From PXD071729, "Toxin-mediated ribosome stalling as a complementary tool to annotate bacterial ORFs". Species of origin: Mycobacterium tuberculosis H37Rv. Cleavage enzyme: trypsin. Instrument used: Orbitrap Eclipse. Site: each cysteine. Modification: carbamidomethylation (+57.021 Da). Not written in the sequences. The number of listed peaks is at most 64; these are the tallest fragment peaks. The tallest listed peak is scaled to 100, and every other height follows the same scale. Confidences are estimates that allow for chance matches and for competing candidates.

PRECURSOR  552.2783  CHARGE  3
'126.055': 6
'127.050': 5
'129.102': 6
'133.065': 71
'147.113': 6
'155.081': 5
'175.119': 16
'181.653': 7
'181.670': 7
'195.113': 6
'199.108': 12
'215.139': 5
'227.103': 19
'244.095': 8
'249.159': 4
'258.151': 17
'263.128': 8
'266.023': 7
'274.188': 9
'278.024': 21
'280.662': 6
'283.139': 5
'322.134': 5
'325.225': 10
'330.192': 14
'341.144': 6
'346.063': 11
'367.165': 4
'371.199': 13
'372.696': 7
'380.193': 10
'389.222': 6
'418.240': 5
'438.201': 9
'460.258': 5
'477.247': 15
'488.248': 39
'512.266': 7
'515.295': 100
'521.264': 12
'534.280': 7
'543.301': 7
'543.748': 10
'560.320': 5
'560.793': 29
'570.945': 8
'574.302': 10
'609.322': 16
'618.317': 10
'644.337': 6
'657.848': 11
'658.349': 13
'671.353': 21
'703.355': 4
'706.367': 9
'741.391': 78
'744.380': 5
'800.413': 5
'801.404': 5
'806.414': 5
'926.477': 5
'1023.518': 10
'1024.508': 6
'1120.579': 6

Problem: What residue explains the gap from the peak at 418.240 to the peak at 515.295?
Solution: The gap equals 97.055 and corresponds to proline (P), which has a residue mass of 97.053.

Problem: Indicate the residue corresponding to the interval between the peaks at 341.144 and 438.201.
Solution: The residue mass of proline (P) is 97.053, which matches the gap of 97.057.

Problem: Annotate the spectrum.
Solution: 155.081 internal-PG; 175.119 y1; 195.113 internal-PP; 199.108 internal-PE-CO; 227.103 internal-PE; 244.095 b3; 258.151 y5²⁺; 283.139 internal-PGQ; 341.144 b4; 371.199 y7²⁺; 380.193 internal-PPGQ; 389.222 internal-PPPP; 418.240 y4; 438.201 b5; 477.247 internal-PPPGQ; 512.266 y10²⁺; 515.295 y5; 560.793 y11²⁺; 574.302 internal-PPPPGQ; 609.322 y12²⁺; 644.337 y6; 657.848 y13²⁺; 658.349 y13²⁺ M+1; 706.367 y14²⁺; 741.391 y7; 926.477 y9; 1023.518 y10; 1120.579 y11

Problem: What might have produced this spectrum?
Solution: GDAPPPPPGQPEPGVSR
ID confidence: firm
Runners-up: none found